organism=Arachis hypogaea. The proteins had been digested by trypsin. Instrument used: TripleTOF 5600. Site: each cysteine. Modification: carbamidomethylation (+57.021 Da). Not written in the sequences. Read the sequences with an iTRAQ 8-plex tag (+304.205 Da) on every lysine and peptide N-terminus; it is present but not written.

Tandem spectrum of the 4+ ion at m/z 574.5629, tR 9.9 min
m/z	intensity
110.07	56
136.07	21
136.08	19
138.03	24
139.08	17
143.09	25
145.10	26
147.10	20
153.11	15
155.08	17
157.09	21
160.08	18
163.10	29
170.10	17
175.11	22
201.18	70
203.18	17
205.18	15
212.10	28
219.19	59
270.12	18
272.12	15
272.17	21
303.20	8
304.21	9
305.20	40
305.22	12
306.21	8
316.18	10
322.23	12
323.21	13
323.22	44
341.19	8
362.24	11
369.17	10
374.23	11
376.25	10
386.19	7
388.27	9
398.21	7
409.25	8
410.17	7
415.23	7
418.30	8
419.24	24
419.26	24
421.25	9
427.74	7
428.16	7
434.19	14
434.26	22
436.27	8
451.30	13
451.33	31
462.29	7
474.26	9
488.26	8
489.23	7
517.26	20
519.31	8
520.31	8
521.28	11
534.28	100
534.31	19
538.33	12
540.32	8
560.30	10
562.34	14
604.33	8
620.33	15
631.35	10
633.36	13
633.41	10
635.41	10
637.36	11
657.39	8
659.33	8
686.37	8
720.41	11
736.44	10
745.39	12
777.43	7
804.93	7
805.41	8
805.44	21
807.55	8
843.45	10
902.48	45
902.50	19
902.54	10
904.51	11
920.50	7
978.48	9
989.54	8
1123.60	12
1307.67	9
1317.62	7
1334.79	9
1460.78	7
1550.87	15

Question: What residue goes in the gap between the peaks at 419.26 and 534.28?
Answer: Measured gap 115.02 versus residue mass 115.03: a match to aspartate (D).

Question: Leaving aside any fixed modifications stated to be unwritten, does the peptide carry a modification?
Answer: Negative.

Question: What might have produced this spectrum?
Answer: NDPNSEKPGDVYVPR (very strong, 99%)

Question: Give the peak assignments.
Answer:
mz,ion
136.08,Imm-Y
272.17,y(2)+
419.26,b(1)+
517.26,b(2)-NH3+
534.28,b(2)+
534.31,y(4)+
633.36,y(5)+
805.41,y(7)+
902.48,y(8)+
1334.79,y(9)+
1550.87,y(11)+

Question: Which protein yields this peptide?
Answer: Lipoxygenase (Ahy_A08g038996, A0A445BVA9), residues 403 to 417 (not unique: other genes encoding it, 5).